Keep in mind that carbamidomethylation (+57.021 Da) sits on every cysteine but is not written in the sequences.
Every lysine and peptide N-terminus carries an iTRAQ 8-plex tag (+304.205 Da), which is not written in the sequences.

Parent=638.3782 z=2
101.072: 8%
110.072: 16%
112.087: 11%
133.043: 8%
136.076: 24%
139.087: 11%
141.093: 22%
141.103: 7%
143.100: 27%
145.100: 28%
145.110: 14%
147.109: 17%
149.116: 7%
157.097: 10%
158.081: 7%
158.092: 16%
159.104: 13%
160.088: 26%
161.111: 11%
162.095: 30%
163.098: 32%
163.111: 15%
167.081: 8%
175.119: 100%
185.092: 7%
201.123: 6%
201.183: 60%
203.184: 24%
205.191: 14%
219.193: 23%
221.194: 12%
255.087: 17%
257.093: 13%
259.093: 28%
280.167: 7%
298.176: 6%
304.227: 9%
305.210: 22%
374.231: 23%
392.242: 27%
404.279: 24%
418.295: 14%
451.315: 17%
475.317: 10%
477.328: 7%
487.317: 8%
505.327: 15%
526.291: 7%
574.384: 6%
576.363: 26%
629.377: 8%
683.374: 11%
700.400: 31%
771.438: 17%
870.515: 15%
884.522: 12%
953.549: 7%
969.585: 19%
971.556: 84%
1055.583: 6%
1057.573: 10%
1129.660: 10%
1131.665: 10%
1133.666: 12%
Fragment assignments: 112.087 [imm R-NH3]; 158.092 [y1-NH3]; 175.119 [y1]; 280.167 [PSL-H2O internal]; 298.176 [PSL internal]; 392.242 [b1]; 487.317 [b2-H2O]; 505.327 [b2]; 526.291 [PSLLD internal]; 576.363 [b3]; 629.377 [parent-H2O++]; 683.374 [y6-NH3]; 700.400 [y6]; 771.438 [y7]; 884.522 [y8]
Proposed peptide: SLAPSLLDR
Est. probability: 98%
Alternative assignments: nothing close
Precursor error: -6.5 ppm; Share of listed intensity explained: 26%; Bond coverage: 4 of 8; Protein: Protein kish-A (TMEM167A, Q8TBQ9); Order not shown by the fragments: P4-D8

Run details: Source species: Homo sapiens. Experimental condition: material: uterosacral ligament connective tissue. Proteins were proteolysed with trypsin. Recorded on Q Exactive.